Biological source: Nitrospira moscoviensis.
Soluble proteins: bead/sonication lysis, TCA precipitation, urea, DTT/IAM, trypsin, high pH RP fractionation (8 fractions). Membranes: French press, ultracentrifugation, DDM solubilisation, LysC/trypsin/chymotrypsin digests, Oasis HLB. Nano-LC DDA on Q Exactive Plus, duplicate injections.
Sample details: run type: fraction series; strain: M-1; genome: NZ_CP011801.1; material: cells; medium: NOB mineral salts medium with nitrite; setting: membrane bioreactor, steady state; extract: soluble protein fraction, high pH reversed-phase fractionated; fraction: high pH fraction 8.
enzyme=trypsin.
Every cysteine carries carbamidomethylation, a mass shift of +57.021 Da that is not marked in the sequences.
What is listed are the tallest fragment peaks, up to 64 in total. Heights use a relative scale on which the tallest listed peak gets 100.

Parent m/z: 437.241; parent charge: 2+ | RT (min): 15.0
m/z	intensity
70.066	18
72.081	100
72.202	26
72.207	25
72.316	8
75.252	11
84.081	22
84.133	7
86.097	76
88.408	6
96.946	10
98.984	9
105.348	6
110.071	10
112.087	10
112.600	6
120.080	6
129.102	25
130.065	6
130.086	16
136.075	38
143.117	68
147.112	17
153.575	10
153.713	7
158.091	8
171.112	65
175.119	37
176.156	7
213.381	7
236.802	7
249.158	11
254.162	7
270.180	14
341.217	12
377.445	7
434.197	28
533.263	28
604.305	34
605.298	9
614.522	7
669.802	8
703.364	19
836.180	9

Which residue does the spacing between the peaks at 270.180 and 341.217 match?
The spacing comes out at 71.037. That corresponds to alanine (A), residue mass 71.037.

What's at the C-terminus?
Arginine, i.e. R.

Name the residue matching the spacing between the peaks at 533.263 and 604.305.
Delta = 71.042; match: alanine (A) (residue mass 71.037).

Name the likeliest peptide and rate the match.
AVVAVGSDR
Chance of being right: 0.99

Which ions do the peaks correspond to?
y1 +R = 175.119 | y4 +GSD = 434.197 | y5 +V = 533.263 | y6 +A = 604.305 | y7 +V = 703.364 | b2 +AV = 171.112 | b3 +V = 270.180 | b4 +A = 341.217 | y1-NH3 = 158.091 | a2 = 143.117 | imm. V = 72.081 | imm. R-NH3 = 112.087

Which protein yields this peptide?
Tetraacyldisaccharide 4'-kinase (lpxK, A0A0K2GG44), residues 122 to 130.

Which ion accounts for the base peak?
m/z 72.081, ion imm. V, the immonium ion of valine.

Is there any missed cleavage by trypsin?
No, none.